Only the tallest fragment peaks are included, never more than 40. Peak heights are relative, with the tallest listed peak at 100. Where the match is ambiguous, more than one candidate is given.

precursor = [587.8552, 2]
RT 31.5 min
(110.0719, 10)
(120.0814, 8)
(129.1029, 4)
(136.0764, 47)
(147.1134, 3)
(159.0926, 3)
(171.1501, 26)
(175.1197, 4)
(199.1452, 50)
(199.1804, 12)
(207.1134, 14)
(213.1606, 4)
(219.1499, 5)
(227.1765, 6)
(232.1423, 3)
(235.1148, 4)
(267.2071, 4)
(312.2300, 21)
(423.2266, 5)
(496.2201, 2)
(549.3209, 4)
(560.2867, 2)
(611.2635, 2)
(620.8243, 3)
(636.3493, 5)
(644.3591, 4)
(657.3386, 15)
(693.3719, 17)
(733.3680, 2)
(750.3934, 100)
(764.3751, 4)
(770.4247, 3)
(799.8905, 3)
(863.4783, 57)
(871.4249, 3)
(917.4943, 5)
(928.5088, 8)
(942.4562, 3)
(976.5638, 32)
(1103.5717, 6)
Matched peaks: 175.1197 -> y1+, 232.1423 -> y2+, 549.3209 -> y5+, 636.3493 -> y6+, 693.3719 -> y7+, 750.3934 -> y8+, 863.4783 -> y9+, 976.5638 -> y10+, 199.1452 -> b2+, 312.2300 -> b3+, 733.3680 -> y8-NH3+, 171.1501 -> a2+, 199.1804 -> internal IL-CO, 213.1606 -> internal VI, 227.1765 -> internal IL, 120.0814 -> F immonium
Top candidate: VVILGGSGFIGR (prob. 99%)
Elemental formula: C54H91N15O14 | Calculated monoisotopic mass: 1173.6870 Da
Probably co-isolated: YATDAHWFLPHFEK, 3+, precursor 587.95. Ions: 147.1134 -> y1+, 423.2266 -> y3+, 560.2867 -> y4+, 657.3386 -> y5+, 770.4247 -> y6+, 917.4943 -> y7+, 1103.5717 -> y8+

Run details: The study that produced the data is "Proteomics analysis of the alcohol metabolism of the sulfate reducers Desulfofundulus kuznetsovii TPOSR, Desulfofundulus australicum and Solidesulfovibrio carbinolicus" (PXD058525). The sample: material: cells; genotype: wild type; treatment: electron donor: methanol; dose: 20 mM; medium: sulfate basal medium with cobalt and vitamin B12; time: mid-exponential phase. Proteolysis: trypsin. For these measurements the instrument was Orbitrap Exploris 480 and fragmentation was done by HCD.